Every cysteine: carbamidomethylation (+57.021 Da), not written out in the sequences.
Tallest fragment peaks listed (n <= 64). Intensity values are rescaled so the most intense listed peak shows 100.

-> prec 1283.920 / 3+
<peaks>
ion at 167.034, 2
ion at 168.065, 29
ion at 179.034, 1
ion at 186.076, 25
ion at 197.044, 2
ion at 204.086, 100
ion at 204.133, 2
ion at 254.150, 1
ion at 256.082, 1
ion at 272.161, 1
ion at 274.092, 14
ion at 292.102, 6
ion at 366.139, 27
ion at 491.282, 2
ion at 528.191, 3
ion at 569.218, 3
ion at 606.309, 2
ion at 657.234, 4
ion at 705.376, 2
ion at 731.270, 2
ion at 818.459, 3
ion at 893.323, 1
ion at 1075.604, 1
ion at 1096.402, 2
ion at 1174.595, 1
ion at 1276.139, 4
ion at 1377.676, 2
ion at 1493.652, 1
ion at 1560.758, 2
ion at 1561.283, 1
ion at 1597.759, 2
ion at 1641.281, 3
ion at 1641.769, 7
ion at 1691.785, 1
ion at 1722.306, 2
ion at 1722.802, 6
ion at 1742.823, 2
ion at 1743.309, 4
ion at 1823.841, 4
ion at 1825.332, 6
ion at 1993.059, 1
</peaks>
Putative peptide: GLTLQNSQWMNGTVIVDSTVGK plus an N-glycan near 1502 Da; its composition is open 90%
Neutral mass: 3848.738 Da
Fragment annotation:
ion	m/z
y2	204.133
y5	491.282
y6	606.309
y7	705.376
y8	818.459
y11	1075.604
b3	272.161
b3-H2O	254.150
HexNAc-2H2O	168.065
HexNAc-H2O	186.076
HexNAc	204.086
HexHexNAc	366.139
Hex2HexNAc	528.191
Y0(2+)	1174.595
Y1(2+)	1276.139
Y2(2+)	1377.676

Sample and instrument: Proteins were proteolysed with trypsin. Fragmentation used: HCD.